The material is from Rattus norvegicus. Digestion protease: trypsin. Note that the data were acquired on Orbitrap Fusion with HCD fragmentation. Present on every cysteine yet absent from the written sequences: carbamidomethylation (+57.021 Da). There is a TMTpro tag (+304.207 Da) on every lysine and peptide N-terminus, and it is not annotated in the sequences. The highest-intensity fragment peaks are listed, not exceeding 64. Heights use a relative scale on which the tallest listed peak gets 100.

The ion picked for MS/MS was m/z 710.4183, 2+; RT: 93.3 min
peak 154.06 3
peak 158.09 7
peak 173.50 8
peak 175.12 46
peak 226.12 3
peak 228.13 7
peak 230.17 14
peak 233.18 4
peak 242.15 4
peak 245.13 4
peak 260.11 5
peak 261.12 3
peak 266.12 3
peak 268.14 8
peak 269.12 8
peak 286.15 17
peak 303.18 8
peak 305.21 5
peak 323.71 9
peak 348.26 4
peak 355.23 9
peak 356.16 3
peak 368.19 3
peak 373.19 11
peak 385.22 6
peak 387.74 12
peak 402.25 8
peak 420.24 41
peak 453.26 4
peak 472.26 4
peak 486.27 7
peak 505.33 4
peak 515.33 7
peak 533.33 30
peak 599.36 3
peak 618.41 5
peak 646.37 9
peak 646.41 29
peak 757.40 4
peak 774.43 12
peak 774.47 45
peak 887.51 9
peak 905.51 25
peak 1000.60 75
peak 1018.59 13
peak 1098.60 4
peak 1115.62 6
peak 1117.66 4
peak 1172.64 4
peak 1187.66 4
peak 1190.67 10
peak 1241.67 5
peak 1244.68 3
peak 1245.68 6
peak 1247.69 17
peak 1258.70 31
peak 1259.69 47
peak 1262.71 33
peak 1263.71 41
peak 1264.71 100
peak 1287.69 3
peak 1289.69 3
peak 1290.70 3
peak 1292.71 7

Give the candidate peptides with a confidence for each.
DLIQMLVQR, probability 99%

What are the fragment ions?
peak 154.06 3 n/a
peak 158.09 7 y1-17
peak 173.50 8 n/a
peak 175.12 46 y1
peak 226.12 3 n/a
peak 228.13 7 internal-VQ
peak 230.17 14 n/a
peak 233.18 4 n/a
peak 242.15 4 internal-IQ
peak 245.13 4 internal-ML
peak 260.11 5 internal-QM
peak 261.12 3 n/a
peak 266.12 3 n/a
peak 268.14 8 n/a
peak 269.12 8 n/a
peak 286.15 17 y2-17
peak 303.18 8 y2
peak 305.21 5 cleaved tag
peak 323.71 9 n/a
peak 348.26 4 n/a
peak 355.23 9 internal-LIQ
peak 356.16 3 n/a
peak 368.19 3 n/a
peak 373.19 11 internal-IQM
peak 385.22 6 y3-17
peak 387.74 12 n/a
peak 402.25 8 y3
peak 420.24 41 b1
peak 453.26 4 n/a
peak 472.26 4 internal-QMLV
peak 486.27 7 internal-LIQM
peak 505.33 4 a2
peak 515.33 7 y4
peak 533.33 30 b2
peak 599.36 3 n/a
peak 618.41 5 a3
peak 646.37 9 y5
peak 646.41 29 b3
peak 757.40 4 y6-17
peak 774.43 12 y6
peak 774.47 45 b4
peak 887.51 9 y7
peak 905.51 25 b5
peak 1000.60 75 y8
peak 1018.59 13 b6
peak 1098.60 4 n/a
peak 1115.62 6 n/a
peak 1117.66 4 b7
peak 1172.64 4 n/a
peak 1187.66 4 n/a
peak 1190.67 10 n/a
peak 1241.67 5 n/a
peak 1244.68 3 n/a
peak 1245.68 6 n/a
peak 1247.69 17 n/a
peak 1258.70 31 n/a
peak 1259.69 47 n/a
peak 1262.71 33 n/a
peak 1263.71 41 n/a
peak 1264.71 100 n/a
peak 1287.69 3 n/a
peak 1289.69 3 n/a
peak 1290.70 3 n/a
peak 1292.71 7 n/a